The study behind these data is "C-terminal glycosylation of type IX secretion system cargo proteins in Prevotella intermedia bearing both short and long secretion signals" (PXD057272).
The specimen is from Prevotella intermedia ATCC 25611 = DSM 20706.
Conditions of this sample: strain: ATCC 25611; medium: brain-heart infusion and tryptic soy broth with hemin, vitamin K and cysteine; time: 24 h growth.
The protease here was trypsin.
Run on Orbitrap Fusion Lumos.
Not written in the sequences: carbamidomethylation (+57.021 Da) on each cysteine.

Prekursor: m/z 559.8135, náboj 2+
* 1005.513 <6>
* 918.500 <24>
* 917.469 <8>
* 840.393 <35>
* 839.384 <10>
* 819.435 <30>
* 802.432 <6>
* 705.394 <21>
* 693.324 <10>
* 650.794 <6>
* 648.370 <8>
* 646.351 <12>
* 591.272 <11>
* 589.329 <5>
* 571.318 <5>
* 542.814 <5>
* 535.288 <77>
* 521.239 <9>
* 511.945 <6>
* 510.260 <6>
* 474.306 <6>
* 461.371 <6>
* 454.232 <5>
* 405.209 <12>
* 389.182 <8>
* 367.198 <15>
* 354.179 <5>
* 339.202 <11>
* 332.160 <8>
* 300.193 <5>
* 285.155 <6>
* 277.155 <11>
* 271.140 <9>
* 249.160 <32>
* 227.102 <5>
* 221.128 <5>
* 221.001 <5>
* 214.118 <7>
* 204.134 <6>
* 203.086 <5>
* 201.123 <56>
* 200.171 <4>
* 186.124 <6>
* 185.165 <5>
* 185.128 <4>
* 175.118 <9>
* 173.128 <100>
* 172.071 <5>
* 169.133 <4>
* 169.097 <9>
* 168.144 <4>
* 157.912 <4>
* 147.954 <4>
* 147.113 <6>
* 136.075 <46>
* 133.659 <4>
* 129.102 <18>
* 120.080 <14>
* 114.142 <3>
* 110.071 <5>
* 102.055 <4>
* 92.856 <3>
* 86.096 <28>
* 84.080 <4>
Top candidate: SIVNGLPAYGK - 0.99
Elemental formula: C51H83N13O15; Calculated mass: 1117.6132 Da; Explained intensity: 63%; Bonds covered: 8 of 10; Termini: one end was not made by the enzyme; Order not fixed by the main ion series: S1-I2, P7-A8
Interpreted peaks: 84.080 [imm(K-NH3)], 86.096 [imm(L/I)], 129.102 [y1-H2O], 136.075 [imm(Y)], 147.113 [y1], 169.097 [internal PA], 172.071 [internal NG], 173.128 [a2], 186.124 [y2-H2O], 201.123 [b2], 204.134 [y2], 214.118 [internal VN], 271.140 [internal VNG], 285.155 [internal NGL], 300.193 [b3], 332.160 [internal PAY], 339.202 [internal GLPA], 367.198 [y3], 389.182 [internal PAYG], 454.232 [b5-NH3], 535.288 [y5], 648.370 [y6], 705.394 [y7], 819.435 [y8], 918.500 [y9]